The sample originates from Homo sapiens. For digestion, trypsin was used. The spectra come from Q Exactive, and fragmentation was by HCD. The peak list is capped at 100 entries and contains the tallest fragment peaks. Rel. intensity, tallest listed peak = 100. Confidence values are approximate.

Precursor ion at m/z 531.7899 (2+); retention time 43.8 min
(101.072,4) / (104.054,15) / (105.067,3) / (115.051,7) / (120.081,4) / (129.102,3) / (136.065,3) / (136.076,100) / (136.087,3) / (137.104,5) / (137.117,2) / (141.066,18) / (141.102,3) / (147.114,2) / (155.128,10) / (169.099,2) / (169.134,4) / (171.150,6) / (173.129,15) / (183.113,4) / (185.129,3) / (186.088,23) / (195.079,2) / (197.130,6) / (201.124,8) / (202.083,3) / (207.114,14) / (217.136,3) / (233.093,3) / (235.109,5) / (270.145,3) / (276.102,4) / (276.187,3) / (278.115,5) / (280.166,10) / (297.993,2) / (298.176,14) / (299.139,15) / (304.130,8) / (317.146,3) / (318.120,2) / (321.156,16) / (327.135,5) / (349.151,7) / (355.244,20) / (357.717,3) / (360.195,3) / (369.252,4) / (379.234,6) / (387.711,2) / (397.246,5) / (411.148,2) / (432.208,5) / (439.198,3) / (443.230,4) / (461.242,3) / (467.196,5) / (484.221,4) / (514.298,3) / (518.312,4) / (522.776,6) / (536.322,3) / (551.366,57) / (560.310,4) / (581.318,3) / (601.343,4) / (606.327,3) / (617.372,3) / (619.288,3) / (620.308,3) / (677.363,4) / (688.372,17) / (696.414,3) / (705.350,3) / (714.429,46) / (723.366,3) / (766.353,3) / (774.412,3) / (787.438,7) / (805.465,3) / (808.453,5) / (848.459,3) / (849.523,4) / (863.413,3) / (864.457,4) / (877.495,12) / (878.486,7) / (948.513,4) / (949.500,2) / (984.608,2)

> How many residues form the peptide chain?
Length: 10 residues.

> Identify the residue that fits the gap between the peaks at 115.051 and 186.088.
The two peaks differ by 71.037; this matches alanine (A), residue mass 71.037.

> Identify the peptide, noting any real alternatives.
GGAYYPVTVK(+8) (confidence 99%)

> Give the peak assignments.
y1 at 155.128, y3 at 355.244, y5 at 551.366, y5++ at 276.187, y6 at 714.429, y6++ at 357.717, y7 at 877.495, b2 at 115.051, b3 at 186.088, b4 at 349.151, y1-H2O at 137.117, y6-H2O at 696.414, a4 at 321.156, internal-PV-CO at 169.134, internal-VT-CO at 173.129, internal-VT-H2O at 183.113, internal-PV at 197.130, internal-VT at 201.124, internal-AY-CO at 207.114, internal-AY at 235.109, internal-PVT-H2O at 280.166, internal-PVT at 298.176, internal-YY-CO at 299.139, internal-YY at 327.135, internal-YPV at 360.195, internal-PVTV at 397.246, internal-YPVT at 461.242, Imm-Y at 136.076

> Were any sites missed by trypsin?
Zero missed sites.